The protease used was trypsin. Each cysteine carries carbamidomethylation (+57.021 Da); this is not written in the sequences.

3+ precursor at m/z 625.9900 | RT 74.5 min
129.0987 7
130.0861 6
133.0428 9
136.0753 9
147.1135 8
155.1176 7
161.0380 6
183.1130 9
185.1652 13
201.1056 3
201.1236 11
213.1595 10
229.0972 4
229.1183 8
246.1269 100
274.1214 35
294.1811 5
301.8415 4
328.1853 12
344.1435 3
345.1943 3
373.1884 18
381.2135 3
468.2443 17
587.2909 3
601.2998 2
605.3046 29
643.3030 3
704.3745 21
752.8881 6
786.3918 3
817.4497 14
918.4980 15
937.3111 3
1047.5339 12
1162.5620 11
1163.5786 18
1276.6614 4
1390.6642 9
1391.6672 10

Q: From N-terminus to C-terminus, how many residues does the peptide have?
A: Number of residues: 16.

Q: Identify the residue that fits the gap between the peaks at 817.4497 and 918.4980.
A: The gap is 101.0483, which matches threonine (T), residue mass 101.0477.

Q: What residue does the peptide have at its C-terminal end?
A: Lysine [K].

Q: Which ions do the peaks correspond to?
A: 246.1269 (a2); 274.1214 (b2); 605.3046 (y5); 704.3745 (y6); 373.1884 (b3); 468.2443 (y4); 918.4980 (y8); 817.4497 (y7); 185.1652 (internal LV-CO); 1047.5339 (y9); 328.1853 (internal VLD); 1162.5620 (y10); 201.1236 (internal LD-CO); 213.1595 (internal LV); 1391.6672 (y12 isotope); 133.0428 (a1); 1390.6642 (y12); 229.1183 (internal LD); 147.1135 (y1); 130.0861 (y1-NH3); 294.1811 (y2); 344.1435 (internal DLD); 587.2909 (y5-H2O); 381.2135 (y3); 345.1943 (a3); 601.2998 (b5)

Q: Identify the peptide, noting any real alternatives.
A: CLVLDLDETLVHSSFK (99%)

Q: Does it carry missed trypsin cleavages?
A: Zero missed sites.